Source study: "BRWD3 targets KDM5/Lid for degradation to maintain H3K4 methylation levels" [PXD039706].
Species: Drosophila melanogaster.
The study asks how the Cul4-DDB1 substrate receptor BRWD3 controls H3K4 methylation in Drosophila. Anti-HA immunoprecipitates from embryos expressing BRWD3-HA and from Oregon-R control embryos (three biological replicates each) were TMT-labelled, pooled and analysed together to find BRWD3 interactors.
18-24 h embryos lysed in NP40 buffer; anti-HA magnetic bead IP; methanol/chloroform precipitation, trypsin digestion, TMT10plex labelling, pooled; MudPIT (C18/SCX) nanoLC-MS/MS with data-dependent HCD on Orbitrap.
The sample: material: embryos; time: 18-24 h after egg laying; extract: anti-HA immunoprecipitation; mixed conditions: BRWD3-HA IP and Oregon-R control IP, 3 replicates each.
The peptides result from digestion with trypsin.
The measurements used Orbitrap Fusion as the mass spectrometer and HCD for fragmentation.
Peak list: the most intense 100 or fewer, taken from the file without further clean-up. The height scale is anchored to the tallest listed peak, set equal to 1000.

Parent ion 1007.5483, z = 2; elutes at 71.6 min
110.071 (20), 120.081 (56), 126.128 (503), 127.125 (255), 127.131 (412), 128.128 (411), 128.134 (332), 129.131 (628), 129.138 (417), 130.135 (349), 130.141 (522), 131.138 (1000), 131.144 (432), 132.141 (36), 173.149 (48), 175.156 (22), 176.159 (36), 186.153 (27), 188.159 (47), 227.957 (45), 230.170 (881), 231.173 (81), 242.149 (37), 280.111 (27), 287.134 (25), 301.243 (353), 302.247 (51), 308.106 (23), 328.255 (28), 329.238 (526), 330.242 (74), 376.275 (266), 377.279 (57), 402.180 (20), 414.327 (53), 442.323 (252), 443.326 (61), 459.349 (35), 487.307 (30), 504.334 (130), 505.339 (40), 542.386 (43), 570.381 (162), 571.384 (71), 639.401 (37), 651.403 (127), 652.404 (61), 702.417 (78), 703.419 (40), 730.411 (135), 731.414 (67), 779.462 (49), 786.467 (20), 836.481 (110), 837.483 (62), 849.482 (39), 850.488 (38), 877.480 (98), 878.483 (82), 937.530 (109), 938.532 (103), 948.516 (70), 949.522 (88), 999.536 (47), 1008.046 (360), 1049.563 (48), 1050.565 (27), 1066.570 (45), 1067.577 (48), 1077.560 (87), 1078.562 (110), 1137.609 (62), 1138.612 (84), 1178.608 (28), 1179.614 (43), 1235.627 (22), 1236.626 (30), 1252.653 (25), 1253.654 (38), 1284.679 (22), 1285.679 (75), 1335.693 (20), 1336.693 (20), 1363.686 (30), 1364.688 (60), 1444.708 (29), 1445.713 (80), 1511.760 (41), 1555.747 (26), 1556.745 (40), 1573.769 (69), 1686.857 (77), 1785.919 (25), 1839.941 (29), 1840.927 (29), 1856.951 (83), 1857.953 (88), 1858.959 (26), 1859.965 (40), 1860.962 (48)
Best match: [TMT6plex]-VIQC[Carbamidomethyl]FAETGQFQK[TMT6plex]
Reliability: firm
Molecular formula: C85[13C]8H146N20[15N]2O25S | Calculated mass: 2013.0759 Da | Error: +3.0 ppm | Explained intensity: 86% | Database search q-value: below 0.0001 | Protein match: Clathrin heavy chain (Chc, P29742) | Location: 489-501 | Neutral mass: 2013.082 Da | Residues whose order the peaks leave open: none
Ion assignments: {"120.08": "immonium F", "126.13": "reporter", "127.13": "reporter", "127.13": "reporter", "128.13": "reporter", "128.13": "reporter", "129.13": "reporter", "129.14": "reporter", "130.14": "reporter", "130.14": "reporter", "131.14": "reporter", "131.14": "reporter", "132.14": "reporter 13C", "230.17": "whole tag", "231.17": "whole tag 13C", "242.15": "internal IQ", "280.11": "internal C[Carbamidomethyl]F-CO", "287.13": "internal TGQ", "301.24": "a1", "302.25": "a1 13C", "308.11": "internal C[Carbamidomethyl]F", "329.24": "b1", "330.24": "b1 13C", "376.28": "y1", "377.28": "y1 13C", "402.18": "internal IQC[Carbamidomethyl]", "414.33": "a2", "442.32": "b2", "443.33": "b2 13C", "487.31": "y2-NH3", "504.33": "y2", "505.34": "y2 13C", "542.39": "a3", "570.38": "b3", "571.38": "b3 13C", "651.40": "y3", "652.40": "y3 13C", "702.42": "a4", "703.42": "a4 13C", "730.41": "b4", "731.41": "b4 13C", "779.46": "y4", "836.48": "y5", "837.48": "y5 13C", "849.48": "a5", "850.49": "a5 13C", "877.48": "b5", "878.48": "b5 13C", "937.53": "y6", "938.53": "y6 13C", "948.52": "b6", "1049.56": "a7", "1050.57": "a7 13C", "1066.57": "y7", "1067.58": "y7 13C", "1077.56": "b7", "1078.56": "b7 13C", "1137.61": "y8", "1138.61": "y8 13C", "1178.61": "b8", "1235.63": "b9", "1236.63": "b9 13C", "1284.68": "y9", "1335.69": "a10", "1336.69": "a10 13C", "1363.69": "b10", "1444.71": "y10", "1555.75": "y11-NH3", "1556.75": "y11-NH3 13C"}